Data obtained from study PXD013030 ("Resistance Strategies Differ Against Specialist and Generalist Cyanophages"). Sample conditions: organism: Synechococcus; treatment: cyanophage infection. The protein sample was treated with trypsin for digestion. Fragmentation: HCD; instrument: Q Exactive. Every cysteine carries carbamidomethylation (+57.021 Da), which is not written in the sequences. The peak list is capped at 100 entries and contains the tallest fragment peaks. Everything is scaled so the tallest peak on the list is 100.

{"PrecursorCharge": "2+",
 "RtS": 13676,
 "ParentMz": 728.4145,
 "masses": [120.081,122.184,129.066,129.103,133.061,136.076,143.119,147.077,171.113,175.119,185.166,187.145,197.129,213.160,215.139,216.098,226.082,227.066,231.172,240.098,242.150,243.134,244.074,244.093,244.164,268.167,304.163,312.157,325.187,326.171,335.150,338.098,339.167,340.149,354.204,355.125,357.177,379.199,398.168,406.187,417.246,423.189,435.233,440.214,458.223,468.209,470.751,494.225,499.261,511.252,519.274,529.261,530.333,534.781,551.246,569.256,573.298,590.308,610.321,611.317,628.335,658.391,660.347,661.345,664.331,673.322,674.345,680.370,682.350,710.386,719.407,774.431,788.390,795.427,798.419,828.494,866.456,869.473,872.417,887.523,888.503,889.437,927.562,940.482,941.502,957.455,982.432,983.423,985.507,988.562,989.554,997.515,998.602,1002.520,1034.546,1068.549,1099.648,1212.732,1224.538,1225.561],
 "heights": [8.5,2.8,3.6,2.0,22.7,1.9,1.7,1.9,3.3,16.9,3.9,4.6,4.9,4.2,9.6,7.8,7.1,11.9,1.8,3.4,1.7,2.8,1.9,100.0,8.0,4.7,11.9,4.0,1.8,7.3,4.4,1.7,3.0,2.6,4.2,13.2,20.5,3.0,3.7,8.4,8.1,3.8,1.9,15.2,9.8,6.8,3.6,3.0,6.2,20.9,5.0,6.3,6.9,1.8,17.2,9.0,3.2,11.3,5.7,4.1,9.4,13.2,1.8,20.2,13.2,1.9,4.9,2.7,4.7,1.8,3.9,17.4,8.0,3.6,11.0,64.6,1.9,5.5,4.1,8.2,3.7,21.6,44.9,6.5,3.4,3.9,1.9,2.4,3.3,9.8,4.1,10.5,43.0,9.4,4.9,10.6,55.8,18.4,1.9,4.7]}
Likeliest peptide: DQLTAVVAQLLER, confident
Formula: C63H110N18O21; Backbone bonds with an ion: 10 of 12; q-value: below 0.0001; Neutral mass: 1454.814 Da; Stretches of unproven order: D1-Q2, V7-A8
Peak assignments: b(2) = 244.093; y(7) = 828.494; y(10) = 1099.648; y(8) = 927.562; y(9) = 998.602; b(5)-H2O = 511.252; b(3) = 357.177; y(11) = 1212.732; y(1) = 175.119; b(4)-H2O = 440.214; y(5) = 658.391; y(2) = 304.163; b(2)-NH3 = 227.066; b(4) = 458.223; internal LT = 215.139; b(6) = 628.335; y(3) = 417.246; a(2) = 216.098; b(2)-H2O = 226.082; y(4) = 530.333; b(5) = 529.261; b(6)-H2O = 610.321; internal LT-H2O = 197.129; internal LT-CO = 187.145; prec-H2O 2+ = 719.407; internal AV = 171.113; b(3)-H2O = 339.167; internal LE = 243.134; b(3)-NH3 = 340.149; internal AV-CO = 143.119; internal QL = 242.150